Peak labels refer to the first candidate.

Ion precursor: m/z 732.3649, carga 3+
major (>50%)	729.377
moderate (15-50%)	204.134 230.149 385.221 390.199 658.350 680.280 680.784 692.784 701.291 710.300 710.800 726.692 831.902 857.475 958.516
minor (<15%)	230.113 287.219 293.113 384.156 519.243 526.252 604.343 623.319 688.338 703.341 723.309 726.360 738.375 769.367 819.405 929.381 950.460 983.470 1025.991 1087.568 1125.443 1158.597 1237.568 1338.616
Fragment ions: 204.134 = y2 +GK; 390.199 = y4 +GE; 519.243 = y5 +E; 729.377 = y7 +PL; 857.475 = y8 +K; 958.516 = y9 +T; 1087.568 = y10 +E; 1158.597 = y11 +A; 623.319 = y12++ +S; 769.367 = y14++ +YE; 983.470 = y18++; 230.149 = b2 +KT; 658.350 = b6; 950.460 = b8 +YE; 1237.568 = b11 +SAE; 1338.616 = b12 +T; 726.360 = precursor-H2O+++; 726.692 = precursor-NH3+++; 293.113 = YE internal; 526.252 = PLEGE internal
Best match: KTSNQVYESAETKPLEGEGK (prob. 0.99)
PTMs: none
Precursor error: -1.1 ppm
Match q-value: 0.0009
From protein: ATP synthase subunit gamma (CTHT_0057740, G0SCM3)
Location: 73-92
Protein's organism: Chaetomium thermophilum
Measured neutral mass: 2194.073 Da
Cleavage: one end was not made by the enzyme
Stretches of unproven order: K1-T2, S3-V6, Y7-E8, P14-L15, G17-E18, G19-K20

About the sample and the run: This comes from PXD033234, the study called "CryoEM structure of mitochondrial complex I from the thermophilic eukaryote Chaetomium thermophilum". Sample origin: Thermochaetoides thermophila. Sample conditions: material: purified mitochondrial complex I. The digesting enzyme was trypsin. Note that the data were acquired on Orbitrap Fusion Lumos with HCD fragmentation.